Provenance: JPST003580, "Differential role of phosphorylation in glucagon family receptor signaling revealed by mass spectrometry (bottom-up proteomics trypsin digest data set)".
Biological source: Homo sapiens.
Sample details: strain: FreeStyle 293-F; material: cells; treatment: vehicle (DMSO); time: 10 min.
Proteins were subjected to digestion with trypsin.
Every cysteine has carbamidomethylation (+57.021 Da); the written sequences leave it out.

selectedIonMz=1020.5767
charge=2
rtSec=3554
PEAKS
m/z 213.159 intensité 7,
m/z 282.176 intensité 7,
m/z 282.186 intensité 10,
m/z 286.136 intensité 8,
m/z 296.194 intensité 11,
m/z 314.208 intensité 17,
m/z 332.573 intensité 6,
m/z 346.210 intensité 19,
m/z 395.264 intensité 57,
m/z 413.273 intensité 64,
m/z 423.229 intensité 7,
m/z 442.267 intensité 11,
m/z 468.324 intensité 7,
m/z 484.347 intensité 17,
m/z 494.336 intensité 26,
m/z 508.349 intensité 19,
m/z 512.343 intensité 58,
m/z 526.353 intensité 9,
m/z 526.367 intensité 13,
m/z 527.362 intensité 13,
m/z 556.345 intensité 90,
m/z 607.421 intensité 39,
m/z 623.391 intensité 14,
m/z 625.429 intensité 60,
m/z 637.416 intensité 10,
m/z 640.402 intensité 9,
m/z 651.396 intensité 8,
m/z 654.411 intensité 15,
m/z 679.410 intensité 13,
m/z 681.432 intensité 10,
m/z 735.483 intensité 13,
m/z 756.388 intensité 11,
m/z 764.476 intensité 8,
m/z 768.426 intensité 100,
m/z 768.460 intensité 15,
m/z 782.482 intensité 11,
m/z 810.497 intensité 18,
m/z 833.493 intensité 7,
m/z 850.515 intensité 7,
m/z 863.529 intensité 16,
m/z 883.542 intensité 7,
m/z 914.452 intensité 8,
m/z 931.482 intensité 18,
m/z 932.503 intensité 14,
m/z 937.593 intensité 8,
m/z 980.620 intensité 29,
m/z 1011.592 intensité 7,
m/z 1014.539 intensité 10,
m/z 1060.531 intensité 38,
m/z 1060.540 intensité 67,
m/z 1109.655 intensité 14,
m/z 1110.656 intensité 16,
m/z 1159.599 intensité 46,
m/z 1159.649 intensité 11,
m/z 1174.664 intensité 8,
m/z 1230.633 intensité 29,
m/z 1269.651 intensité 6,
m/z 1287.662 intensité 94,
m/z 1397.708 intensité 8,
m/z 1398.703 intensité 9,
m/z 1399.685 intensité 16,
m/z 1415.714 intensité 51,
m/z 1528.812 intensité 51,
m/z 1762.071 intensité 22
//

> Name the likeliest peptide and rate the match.
VLVTVIQGAVEYPDPIAQK (very likely)

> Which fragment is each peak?
mz,ion
768.426,y7
1287.662,y12
556.345,y5
413.273,b4
625.429,b6
512.343,b5
395.264,b4-H2O
1528.812,y14
1415.714,y13
1159.599,y10
607.421,b6-H2O
1060.531,y9
1230.633,y11
980.620,b10
494.336,b5-H2O
346.210,y3
810.497,b8
931.482,y8
484.347,a5
314.208,internal LVT
1110.656,b11 isotope
863.529,b9-H2O
1109.655,b11
735.483,b7-H2O
756.388,y14-NH3++
442.267,y4-NH3
296.194,internal LVT-H2O
1398.703,y13-NH3
1397.708,y13-H2O
914.452,y8-NH3
213.159,b2
1269.651,y12-H2O

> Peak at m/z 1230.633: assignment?
What appears at m/z 1230.633 is y11, namely the last 11 residues (AVEYPDPIAQK), charge 1+.

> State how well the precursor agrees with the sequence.
A theoretical m/z of 1020.5724 puts the error at +4.2 ppm.

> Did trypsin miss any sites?
No site was missed.